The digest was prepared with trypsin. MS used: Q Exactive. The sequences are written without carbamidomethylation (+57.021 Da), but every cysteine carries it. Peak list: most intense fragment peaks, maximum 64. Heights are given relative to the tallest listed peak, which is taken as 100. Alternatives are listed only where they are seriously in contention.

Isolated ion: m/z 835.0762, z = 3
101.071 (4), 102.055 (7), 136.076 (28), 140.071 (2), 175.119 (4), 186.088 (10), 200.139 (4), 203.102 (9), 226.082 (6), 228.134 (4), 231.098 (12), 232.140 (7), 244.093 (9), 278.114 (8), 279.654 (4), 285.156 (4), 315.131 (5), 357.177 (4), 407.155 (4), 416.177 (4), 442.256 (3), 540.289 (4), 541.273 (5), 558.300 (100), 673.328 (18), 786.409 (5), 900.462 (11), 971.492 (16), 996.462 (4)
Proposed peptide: TEGQEALNGLYNELANIDPTQGR
Reliability: 0.90
Alternatives: none close
Modifications: none
Chemical formula: C105H167N31O40
Monoisotopic mass: 2502.1987 Da
Matched intensity: 98%
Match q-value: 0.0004
Order taken from the database: T1-E2, G3-Q4, E5-L14, P19-Q21
Fragment matches:
  175.12 y1
  232.14 y2
  558.30 y5
  279.65 y5 2+
  673.33 y6
  786.41 y7
  900.46 y8
  971.49 y9
  231.10 b2
  416.18 b4
  540.29 y5-H2O
  541.27 y5-NH3
  996.46 b10-NH3
  203.10 a2
  186.09 internal GQ
  200.14 internal LN-CO
  226.08 internal NE-H2O
  228.13 internal LN
  244.09 internal NE
  278.11 internal YN
  285.16 internal LNG
  315.13 internal EGQ
  357.18 internal NEL
  407.16 internal YNE
  101.07 imm(Q)
  102.06 imm(E)
  136.08 imm(Y)